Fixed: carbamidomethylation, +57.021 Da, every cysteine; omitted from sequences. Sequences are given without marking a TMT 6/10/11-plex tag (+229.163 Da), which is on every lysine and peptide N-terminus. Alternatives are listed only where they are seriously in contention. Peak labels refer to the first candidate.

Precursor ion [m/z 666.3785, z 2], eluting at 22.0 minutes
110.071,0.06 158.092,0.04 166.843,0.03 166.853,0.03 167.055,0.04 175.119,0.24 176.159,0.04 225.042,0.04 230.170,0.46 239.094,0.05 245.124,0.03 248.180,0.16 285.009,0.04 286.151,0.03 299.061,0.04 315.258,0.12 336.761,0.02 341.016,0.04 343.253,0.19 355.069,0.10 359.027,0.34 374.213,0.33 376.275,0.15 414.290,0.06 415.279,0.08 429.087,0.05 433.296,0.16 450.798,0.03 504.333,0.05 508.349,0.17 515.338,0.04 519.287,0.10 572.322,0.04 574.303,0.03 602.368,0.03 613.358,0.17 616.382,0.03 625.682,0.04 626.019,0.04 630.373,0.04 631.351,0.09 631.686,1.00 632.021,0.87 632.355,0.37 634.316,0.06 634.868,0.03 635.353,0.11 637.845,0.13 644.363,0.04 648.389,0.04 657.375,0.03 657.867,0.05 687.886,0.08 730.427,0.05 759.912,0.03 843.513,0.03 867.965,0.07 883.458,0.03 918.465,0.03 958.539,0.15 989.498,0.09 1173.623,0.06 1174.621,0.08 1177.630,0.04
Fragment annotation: 175.119 -> y1, 374.213 -> y3, 918.465 -> y8, 989.498 -> y9, 343.253 -> b1, 414.290 -> b2, 515.338 -> b3, 616.382 -> b4, 730.427 -> b5, 843.513 -> b6, 958.539 -> b7, 158.092 -> y1-NH3, 286.151 -> y2-NH3, 315.258 -> a1, 657.375 -> p-H2O^2, 657.867 -> p-NH3^2, 230.170 -> tag ion
Best match: IATTNLDAQR
ID confidence: 99%
Molecular formula: C53[13C]4H99N16[15N]O19 | Precursor mass error: +1.3 ppm | Share of listed intensity explained: 27%

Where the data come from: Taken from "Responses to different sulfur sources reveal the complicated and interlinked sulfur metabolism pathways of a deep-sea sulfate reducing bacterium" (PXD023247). Organism: Oceanidesulfovibrio marinus. Conditions of this sample: run type: fraction series; strain: CS1; material: cells. Enzyme used for proteolysis: trypsin. For these measurements the instrument was Q Exactive Plus and fragmentation was done by HCD.